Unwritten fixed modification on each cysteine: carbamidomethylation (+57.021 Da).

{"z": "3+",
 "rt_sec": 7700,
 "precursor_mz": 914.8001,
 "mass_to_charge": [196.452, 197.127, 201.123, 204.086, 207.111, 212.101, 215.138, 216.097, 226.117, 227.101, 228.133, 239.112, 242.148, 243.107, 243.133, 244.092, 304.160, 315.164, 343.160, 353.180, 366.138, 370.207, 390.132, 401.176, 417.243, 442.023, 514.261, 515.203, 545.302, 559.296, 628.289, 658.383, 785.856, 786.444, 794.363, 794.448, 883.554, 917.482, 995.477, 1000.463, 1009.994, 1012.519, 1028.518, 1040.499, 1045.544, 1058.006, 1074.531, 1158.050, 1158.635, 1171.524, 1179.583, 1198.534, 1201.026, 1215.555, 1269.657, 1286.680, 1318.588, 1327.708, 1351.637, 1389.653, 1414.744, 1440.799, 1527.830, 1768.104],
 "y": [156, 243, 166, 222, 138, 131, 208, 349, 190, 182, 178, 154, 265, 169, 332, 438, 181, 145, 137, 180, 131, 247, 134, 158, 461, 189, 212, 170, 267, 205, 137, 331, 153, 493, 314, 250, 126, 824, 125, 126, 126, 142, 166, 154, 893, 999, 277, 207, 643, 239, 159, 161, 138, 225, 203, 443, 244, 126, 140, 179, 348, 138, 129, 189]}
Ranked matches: {"SAGGQLSSGPSASQLQQLQMQLQLER": "99%"}
PTMs: none | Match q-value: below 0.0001 | Source protein: RING-type E3 ubiquitin transferase (KCMF1, A0A671XPS7) | Measured neutral mass: 2741.378 Da | Order not fixed by the main ion series: S1-G3, G4-Q5, S7-A12, S13-Q14, E25-R26
Ion assignments:
  1045.544 y8
  917.482 y7
  1158.635 y9
  786.444 y6
  417.243 y3
  1286.680 y10
  216.097 b3
  1414.744 y11
  243.133 internal-LE
  658.383 y5
  545.302 y4
  242.148 internal-QL
  370.207 internal-QLQ
  1215.555 b14
  514.261 b6
  215.138 internal-LE-CO
  1269.657 y10-NH3
  304.160 y2
  243.107 internal-GGQ
  201.123 internal-LS
  1028.518 y8-NH3
  1198.534 b14-NH3
  401.176 b5
  343.160 internal-PSAS
  1527.830 y12
  1000.463 b12

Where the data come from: Derived from Sparus aurata. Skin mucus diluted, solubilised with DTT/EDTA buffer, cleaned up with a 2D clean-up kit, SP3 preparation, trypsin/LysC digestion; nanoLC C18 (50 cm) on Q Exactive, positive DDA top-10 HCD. Sample conditions: material: skin mucus; treatment: hypoxia. Digestion enzyme: trypsin. The instrument in this experiment was Q Exactive.